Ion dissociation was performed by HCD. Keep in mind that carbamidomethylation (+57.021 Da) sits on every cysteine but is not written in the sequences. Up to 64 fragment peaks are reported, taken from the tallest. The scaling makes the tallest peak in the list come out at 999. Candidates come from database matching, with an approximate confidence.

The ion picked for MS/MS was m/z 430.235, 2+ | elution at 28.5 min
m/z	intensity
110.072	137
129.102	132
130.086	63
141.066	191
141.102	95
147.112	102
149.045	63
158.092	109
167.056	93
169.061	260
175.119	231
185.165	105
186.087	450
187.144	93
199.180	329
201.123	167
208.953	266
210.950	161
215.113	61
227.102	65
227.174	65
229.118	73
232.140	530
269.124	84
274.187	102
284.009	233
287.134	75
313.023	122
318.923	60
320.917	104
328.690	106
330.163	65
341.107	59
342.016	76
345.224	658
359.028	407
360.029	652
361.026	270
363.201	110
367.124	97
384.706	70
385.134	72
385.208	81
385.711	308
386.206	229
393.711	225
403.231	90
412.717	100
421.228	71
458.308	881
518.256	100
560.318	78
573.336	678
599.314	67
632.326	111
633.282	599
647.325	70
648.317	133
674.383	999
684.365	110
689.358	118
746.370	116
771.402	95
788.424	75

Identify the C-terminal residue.
Arginine, written R.

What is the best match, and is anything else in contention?
ANTDLIGR - 99%

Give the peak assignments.
158.092 → a2
169.061 → b2-NH3
175.119 → y1
186.087 → b2
199.180 → int LI-CO
201.123 → int DL-CO
215.113 → y2-NH3
227.174 → int LI
229.118 → int DL
232.140 → y2
269.124 → b3-H2O
287.134 → b3
328.690 → y6-H2O²⁺
330.163 → int TDL
345.224 → y3
385.134 → b4-NH3
385.711 → y7-H2O²⁺
386.206 → y7-NH3²⁺
421.228 → p-H2O²⁺
458.308 → y4
573.336 → y5
674.383 → y6
771.402 → y7-NH3
788.424 → y7

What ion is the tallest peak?
m/z 674.383 is labelled y6, which refers to the last 6 residues (TDLIGR), charge 1+.

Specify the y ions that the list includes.
y1, y2, y3, y4, y5, y6 and y7.

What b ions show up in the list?
b2 and b3.